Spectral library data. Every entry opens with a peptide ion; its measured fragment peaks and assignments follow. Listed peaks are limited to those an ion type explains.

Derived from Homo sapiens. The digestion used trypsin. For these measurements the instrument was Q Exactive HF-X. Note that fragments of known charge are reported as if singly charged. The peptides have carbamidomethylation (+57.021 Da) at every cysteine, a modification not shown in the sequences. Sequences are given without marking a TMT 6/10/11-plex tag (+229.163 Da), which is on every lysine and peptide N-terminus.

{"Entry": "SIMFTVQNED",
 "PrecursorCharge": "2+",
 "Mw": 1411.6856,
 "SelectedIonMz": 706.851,
 "msms": [[101.071, 19, "Q immonium"], [102.055, 17, "E immonium"], [104.053, 7, "M immonium"], [120.081, 38, "F immonium"], [134.045, 11, "y1"], [173.128, 9, "internal TV-CO"], [201.123, 14, "internal TV"], [216.098, 18, "internal NE-CO"], [226.082, 36, "internal NE-H2O"], [228.134, 12, "internal VQ"], [230.170, 74, "cleaved tag"], [243.109, 11, "internal QN"], [244.093, 23, "internal NE"], [245.077, 32, "y2-H2O"], [317.202, 28, "b1"], [354.141, 5, "internal QNE-H2O"], [372.150, 4, "internal QNE"], [402.291, 14, "a2"], [430.286, 57, "b2"], [487.178, 7, "y4-H2O"], [533.332, 10, "a3"], [561.327, 100, "b3"], [781.448, 15, "a5"], [791.433, 90, "b5-H2O"], [809.444, 98, "b5"], [880.517, 9, "a6"], [890.501, 16, "b6-H2O"], [908.511, 18, "b6"], [1036.572, 7, "b7"]]}
Conf.: 99%

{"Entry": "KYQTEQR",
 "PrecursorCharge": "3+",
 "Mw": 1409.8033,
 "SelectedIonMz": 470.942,
 "msms": [[101.071, 2, "Q immonium"], [102.055, 5, "E immonium"], [112.087, 6, "R-NH3 immonium"], [136.076, 9, "Y immonium"], [157.108, 2, "y1-H2O"], [158.092, 7, "y1-NH3"], [175.119, 24, "y1"], [230.170, 19, "cleaved tag"], [285.167, 2, "y2-H2O"], [286.151, 4, "y2-NH3"], [303.177, 28, "y2"], [375.749, 5, "b2++"], [533.267, 3, "y4"], [559.432, 7, "a1"], [587.426, 4, "b1"], [661.326, 2, "y5"], [722.496, 5, "a2"], [824.389, 7, "y6"], [850.556, 5, "a3"], [878.549, 15, "b3"], [951.602, 7, "a4"], [961.586, 3, "b4-H2O"], [979.598, 12, "b4"], [1080.645, 12, "a5"], [1108.640, 25, "b5"], [1208.705, 2, "a6"], [1236.697, 5, "b6"], [1410.810, 100, "p"]]}
Conf.: 99%

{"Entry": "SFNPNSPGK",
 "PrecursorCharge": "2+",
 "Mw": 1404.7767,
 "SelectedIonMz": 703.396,
 "msms": [[212.103, 4, "internal NP"], [230.170, 100, "cleaved tag"], [289.207, 5, "a1"], [299.134, 3, "internal PNS"], [317.202, 18, "b1"], [376.275, 27, "y1"], [433.297, 25, "y2"], [436.276, 6, "a2"], [464.271, 15, "b2"], [530.350, 40, "y3"], [550.319, 10, "a3"], [578.314, 34, "b3"], [617.382, 16, "y4"], [675.367, 4, "b4"], [694.393, 3, "p-H2O++"], [731.426, 4, "y5"], [761.415, 2, "a5"], [789.409, 8, "b5"], [828.478, 33, "y6"], [848.447, 6, "a6"], [858.426, 2, "b6-H2O"], [876.442, 10, "b6"], [942.519, 7, "y7"], [1089.590, 3, "y8"]]}
Conf.: 99%

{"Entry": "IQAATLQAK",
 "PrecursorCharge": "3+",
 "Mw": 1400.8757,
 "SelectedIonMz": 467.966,
 "msms": [[101.071, 10, "Q immonium"], [230.170, 83, "cleaved tag"], [315.259, 8, "a1"], [343.254, 20, "b1"], [376.276, 100, "y1"], [447.313, 70, "y2"], [471.313, 44, "b2"], [514.355, 8, "a3"], [542.350, 54, "b3"], [557.361, 18, "y3-H2O"], [558.345, 28, "y3-NH3"], [575.373, 30, "y3"], [585.392, 5, "a4"], [613.387, 47, "b4"], [686.439, 7, "a5"], [688.455, 4, "y4"], [696.424, 41, "b5-H2O"], [714.435, 42, "b5"]]}
Conf.: 99%

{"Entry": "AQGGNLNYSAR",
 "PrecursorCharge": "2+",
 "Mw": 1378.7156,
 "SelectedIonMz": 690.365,
 "msms": [[112.087, 3, "R-NH3 immonium"], [136.076, 9, "Y immonium"], [158.092, 5, "y1-NH3"], [175.119, 18, "y1"], [229.130, 4, "y2-NH3"], [230.170, 24, "cleaved tag"], [246.156, 2, "y2"], [273.212, 7, "a1"], [301.207, 12, "b1"], [316.162, 3, "y3-NH3"], [333.188, 2, "y3"], [401.271, 1, "a2"], [429.266, 6, "b2"], [479.225, 2, "y4-NH3"], [486.288, 2, "b3"], [496.250, 3, "y4"], [543.311, 3, "b4"], [593.268, 2, "y5-NH3"], [610.295, 2, "y5"], [629.358, 2, "a5"], [657.353, 16, "b5"], [681.360, 1, "p-H2O++"], [742.441, 2, "a6"], [770.437, 6, "b6"], [884.479, 12, "b7"], [894.442, 1, "y8"], [951.464, 9, "y9"], [1019.548, 2, "a8"], [1047.544, 2, "b8"], [1062.495, 3, "y10-NH3"], [1079.523, 10, "y10"], [1134.577, 2, "b9"], [1379.724, 100, "p"]]}
Conf.: 99%